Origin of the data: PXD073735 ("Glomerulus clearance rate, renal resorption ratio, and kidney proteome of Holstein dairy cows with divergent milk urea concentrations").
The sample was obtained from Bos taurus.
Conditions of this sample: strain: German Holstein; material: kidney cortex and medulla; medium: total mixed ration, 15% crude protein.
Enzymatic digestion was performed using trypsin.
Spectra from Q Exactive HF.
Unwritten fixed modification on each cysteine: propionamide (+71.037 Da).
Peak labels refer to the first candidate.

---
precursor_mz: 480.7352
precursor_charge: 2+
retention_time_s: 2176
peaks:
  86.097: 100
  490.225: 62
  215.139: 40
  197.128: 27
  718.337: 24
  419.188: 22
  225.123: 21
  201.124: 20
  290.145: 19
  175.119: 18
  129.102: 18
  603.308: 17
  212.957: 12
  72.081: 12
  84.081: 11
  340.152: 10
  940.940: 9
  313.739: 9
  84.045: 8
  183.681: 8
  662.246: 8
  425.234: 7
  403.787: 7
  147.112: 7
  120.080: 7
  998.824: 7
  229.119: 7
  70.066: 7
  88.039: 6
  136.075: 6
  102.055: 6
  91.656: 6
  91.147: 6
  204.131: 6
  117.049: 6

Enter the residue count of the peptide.
The peptide is 8 residues long.

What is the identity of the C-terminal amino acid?
R (arginine).

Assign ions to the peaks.
ion	m/z
y1 +R	175.119
y2 +D	290.145
y3 +E	419.188
y4 +A	490.225
y5 +L	603.308
y6 +D	718.337
b2-18	225.123
b3-18	340.152
a1	102.055
a2	215.139
int LD-28	201.124
int LD	229.119
immonium E-18	84.045
immonium L/I	86.097
immonium D	88.039

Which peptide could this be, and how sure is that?
  ELDLAEDR: 0.99

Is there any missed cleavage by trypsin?
Zero.

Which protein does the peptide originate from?
D-dopachrome decarboxylase (DDT, A5PK65), residues 88 to 95 (other genes whose proteins hold it: 1).

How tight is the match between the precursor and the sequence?
The expected m/z is 480.7353, making the error -0.1 ppm.